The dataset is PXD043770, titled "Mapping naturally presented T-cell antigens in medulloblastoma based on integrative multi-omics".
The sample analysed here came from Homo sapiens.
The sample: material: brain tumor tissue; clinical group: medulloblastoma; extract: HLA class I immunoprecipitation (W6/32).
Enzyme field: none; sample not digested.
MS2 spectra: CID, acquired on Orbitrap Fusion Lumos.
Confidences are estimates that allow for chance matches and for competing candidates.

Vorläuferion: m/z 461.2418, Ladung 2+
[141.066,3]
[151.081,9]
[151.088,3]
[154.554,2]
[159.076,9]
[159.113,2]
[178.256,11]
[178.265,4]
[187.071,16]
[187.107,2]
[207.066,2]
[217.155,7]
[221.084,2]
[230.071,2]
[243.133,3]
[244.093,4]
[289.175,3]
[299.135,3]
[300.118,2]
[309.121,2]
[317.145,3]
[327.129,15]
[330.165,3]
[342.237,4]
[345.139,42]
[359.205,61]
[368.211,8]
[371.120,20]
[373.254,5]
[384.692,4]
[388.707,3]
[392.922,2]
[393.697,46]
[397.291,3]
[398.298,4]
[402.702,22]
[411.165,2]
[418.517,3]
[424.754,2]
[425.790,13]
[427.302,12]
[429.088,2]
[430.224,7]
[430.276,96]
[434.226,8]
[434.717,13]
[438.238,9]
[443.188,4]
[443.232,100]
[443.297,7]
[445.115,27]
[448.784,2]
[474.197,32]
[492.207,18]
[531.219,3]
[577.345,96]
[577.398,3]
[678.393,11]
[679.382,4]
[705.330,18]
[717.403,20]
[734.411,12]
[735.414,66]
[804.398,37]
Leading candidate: GEGTFGRVV
Estimated confidence: 99%
Modified residues: none
Formula: C40H64N12O13
Calculated monoisotopic mass: 920.4716 Da
Precursor error: -2.7 ppm
Matched intensity: 66%
Bond coverage: 7 of 8
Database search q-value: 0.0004
Protein's organism: Homo sapiens
Neutral mass: 920.469 Da
Order not fixed by the main ion series: G1-E2
Peak labels: 217.16: y2; 373.25: y3; 430.28: y4; 577.35: y5; 289.18: y5²⁺; 678.39: y6; 735.41: y7; 368.21: y7²⁺; 187.07: b2; 244.09: b3; 345.14: b4; 492.21: b5; 705.33: b7; 804.40: b8; 402.70: b8²⁺; 717.40: y7-H2O; 359.21: y7-H2O²⁺; 327.13: b4-H2O; 474.20: b5-H2O; 531.22: b6-H2O; 393.70: b8-H2O²⁺; 159.08: a2; 317.15: a4